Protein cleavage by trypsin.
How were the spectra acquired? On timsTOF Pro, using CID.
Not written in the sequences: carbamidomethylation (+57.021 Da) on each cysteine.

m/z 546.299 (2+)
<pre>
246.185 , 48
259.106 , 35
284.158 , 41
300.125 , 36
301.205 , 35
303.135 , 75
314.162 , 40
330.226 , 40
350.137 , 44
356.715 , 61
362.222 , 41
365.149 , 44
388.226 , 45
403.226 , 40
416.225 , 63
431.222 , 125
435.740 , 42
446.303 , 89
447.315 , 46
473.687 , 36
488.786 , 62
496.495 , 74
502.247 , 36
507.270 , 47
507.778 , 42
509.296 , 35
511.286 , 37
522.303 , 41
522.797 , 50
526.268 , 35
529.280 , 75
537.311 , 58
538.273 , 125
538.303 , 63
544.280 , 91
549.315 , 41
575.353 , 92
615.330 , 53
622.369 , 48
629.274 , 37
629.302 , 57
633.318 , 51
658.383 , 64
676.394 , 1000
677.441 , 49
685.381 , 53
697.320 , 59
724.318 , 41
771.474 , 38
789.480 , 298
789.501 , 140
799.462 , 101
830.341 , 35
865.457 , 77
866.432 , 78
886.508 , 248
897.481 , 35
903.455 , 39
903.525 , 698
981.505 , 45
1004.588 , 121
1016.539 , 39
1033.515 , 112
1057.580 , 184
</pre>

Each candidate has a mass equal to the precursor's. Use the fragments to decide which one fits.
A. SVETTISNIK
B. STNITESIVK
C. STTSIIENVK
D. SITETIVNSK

B = STNITESIVK. Matches (b and y ions) = 0 for A, 6 for B, 2 for C and 1 for D.

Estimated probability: 99%
Annotation: y2+ = 246.185, b3+ = 303.135, a4+ = 388.226, b4+ = 416.225, internal ITES = 431.222, y4+ = 446.303, y5+ = 575.353, y6-H2O+ = 658.383, y6+ = 676.394, y7-H2O+ = 771.474, y7+ = 789.480, y8-NH3+ = 886.508, y8+ = 903.525, y9+ = 1004.588